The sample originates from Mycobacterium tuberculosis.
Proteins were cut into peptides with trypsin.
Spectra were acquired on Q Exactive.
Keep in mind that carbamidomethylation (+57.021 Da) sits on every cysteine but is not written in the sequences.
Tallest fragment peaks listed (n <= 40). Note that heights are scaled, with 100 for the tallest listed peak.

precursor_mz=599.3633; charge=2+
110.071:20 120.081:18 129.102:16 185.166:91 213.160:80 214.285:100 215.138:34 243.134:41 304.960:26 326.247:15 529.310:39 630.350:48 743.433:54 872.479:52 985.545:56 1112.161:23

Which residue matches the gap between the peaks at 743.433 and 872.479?
With a residue mass of 129.043, glutamate (E) matches the gap of 129.046.

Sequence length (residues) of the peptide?
Number of residues: 11.

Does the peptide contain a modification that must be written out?
No, none to report.

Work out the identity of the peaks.
529.310 [y5]; 630.350 [y6 +T]; 743.433 [y7 +L]; 872.479 [y8 +E]; 213.160 [b2 +VL]; 326.247 [b3 +L]; 185.166 [a2]; 215.138 [int. LT]; 243.134 [int. LE]

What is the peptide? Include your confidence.
VLLELTGPLSR
Probability correct: 0.99
Could also be: nothing close

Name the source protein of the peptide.
Maleylpyruvate isomerase family mycothiol-dependent enzyme (A4S10_03233, A0A045K430), residues 204 to 214; it is shared, with other genes numbering 1.

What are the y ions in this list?
y5, y6, y7 and y8.

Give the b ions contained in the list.
b2 and b3.